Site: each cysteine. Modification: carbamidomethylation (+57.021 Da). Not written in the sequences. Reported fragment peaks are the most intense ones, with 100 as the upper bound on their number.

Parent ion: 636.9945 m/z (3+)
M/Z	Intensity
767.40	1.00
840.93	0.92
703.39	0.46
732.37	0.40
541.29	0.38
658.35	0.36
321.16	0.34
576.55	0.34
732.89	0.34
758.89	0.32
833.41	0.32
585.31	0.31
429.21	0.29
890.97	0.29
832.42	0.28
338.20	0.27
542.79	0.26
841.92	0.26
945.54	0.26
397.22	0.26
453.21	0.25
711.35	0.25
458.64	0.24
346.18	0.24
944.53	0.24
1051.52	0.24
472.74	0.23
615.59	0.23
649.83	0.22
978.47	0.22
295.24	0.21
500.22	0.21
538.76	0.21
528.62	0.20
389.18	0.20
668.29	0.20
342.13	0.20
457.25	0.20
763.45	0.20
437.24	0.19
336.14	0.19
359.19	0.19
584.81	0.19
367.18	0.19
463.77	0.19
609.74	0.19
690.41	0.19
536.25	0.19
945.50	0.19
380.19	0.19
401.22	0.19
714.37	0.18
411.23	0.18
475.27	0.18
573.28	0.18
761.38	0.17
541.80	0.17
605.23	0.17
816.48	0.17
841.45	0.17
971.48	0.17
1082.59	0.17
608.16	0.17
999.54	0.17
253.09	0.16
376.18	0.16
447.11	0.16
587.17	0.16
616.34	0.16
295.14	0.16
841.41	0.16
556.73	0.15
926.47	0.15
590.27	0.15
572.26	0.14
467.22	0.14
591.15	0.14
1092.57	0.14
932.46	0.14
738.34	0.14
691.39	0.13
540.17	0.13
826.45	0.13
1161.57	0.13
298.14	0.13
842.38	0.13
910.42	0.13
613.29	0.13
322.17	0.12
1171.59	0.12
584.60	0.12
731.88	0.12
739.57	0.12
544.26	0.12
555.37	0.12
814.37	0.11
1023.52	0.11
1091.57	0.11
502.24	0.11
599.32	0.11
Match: EVFAFFSHQLLDSLQK [near certain, 99%]
Modifications: none
Formula: C90H133N21O25
Calculated mass: 1907.9781 Da
Error: -8.6 ppm
Bonds covered: 11 of 15
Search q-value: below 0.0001
Order not shown by the fragments: E1-V2, L11-D12, L14-K16
Peak labels: 475.27 -> y4+, 703.39 -> y6+, 816.48 -> y7+, 944.53 -> y8+, 541.29 -> y9++, 584.81 -> y10++, 658.35 -> y11++, 731.88 -> y12++, 767.40 -> y13++, 840.93 -> y14++, 376.18 -> b3+, 761.38 -> b13++, 573.28 -> y5-NH3+, 463.77 -> y8-H2O++, 649.83 -> y11-NH3++, 758.89 -> y13-NH3++, 832.42 -> y14-NH3++, 429.21 -> b4-H2O+, 453.21 -> int AFFS, 500.22 -> int FSHQ, 945.54 -> y8+ isotope

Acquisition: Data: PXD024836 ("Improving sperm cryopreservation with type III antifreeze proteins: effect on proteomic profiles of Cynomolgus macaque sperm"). Conditions of this sample: organism: Macaca fascicularis; material: sperm. Protease used: trypsin. The instrument was timsTOF Pro.